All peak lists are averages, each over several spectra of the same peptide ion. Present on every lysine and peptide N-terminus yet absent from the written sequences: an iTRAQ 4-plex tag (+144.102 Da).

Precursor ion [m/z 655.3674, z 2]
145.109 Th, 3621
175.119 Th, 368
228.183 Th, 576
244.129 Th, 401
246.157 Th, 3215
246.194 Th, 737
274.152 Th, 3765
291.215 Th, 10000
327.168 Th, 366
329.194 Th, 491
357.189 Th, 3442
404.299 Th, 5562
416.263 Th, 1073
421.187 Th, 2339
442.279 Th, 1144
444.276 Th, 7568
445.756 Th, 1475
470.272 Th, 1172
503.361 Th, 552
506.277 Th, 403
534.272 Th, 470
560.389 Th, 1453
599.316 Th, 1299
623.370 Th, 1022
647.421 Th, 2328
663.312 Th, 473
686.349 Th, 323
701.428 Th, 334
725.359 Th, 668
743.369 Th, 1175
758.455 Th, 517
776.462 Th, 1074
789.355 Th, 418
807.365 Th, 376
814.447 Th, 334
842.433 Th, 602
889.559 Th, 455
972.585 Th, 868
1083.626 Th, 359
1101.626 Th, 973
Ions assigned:
m/z 291.215: y1 +K
m/z 404.299: y2 +I
m/z 560.389: y4 +GV
m/z 647.421: y5 +S
m/z 776.462: y6 +E
m/z 274.152: b1 +E
m/z 421.187: b2 +M(+15.99)
m/z 534.272: b3 +I
m/z 663.312: b4 +E
m/z 807.365: b6 +SG
m/z 758.455: y6-H2O
m/z 972.585: y8-CH4SO
m/z 357.189: b2-CH4SO
m/z 470.272: b3-CH4SO
m/z 599.316: b4-CH4SO
m/z 686.349: b5-CH4SO
m/z 743.369: b6-CH4SO
m/z 789.355: b6-H2O
m/z 842.433: b7-CH4SO
m/z 246.157: a1
m/z 506.277: a3
m/z 623.370: precursor-CH4SO 2+
m/z 244.129: int. SGV
m/z 145.109: intact tag
Candidate: EM(+15.99)IESGVIK
Probability: 0.99
Other candidates: none in contention
PTMs: oxidation on M2; Formula: C51[13C]6H100N12[15N]2O18S; Monoisotopic mass: 1308.7203 Da; Bonds covered: 8 of 8; Residues the ladder does not order: none

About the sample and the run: Material from Arabidopsis thaliana was analysed. Tandem mass spectra were obtained by HCD.